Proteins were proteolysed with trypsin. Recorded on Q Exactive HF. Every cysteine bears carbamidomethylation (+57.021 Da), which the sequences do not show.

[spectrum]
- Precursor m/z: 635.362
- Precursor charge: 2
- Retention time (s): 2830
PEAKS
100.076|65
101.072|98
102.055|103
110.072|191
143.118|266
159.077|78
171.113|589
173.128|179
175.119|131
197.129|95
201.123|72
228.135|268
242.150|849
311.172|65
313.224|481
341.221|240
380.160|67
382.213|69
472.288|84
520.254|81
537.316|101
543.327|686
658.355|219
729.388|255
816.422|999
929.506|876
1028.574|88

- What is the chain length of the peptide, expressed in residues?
  Residues: 13.

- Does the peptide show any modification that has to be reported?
  No, there is none to report.

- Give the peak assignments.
  y1 +R = 175.119, y4 +PTV = 472.288, y5 +A = 543.327, y6 +D = 658.355, y7 +A = 729.388, y8 +S = 816.422, y9 +L = 929.506, y10 +V = 1028.574, b2 +LG = 171.113, b3 +A = 242.150, b4 +V = 341.221, a2 = 143.118, a4 = 313.224, internal SA = 159.077, internal LS-CO = 173.128, internal LS = 201.123, internal GAV = 228.135

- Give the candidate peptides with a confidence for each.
  LGAVLSADAPTVR
Estimated probability: 0.99
Close rivals: none

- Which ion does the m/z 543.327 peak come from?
  Ion: y5. m/z: 543.327. Corresponds to the last 5 residues (APTVR), charge 1+.

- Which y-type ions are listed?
  y1, y4, y5, y6, y7, y8, y9 and y10.

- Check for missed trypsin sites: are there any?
  None present.

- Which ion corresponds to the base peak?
  Assignment for m/z 816.422: y8, i.e. the last 8 residues (SADAPTVR), charge 1+.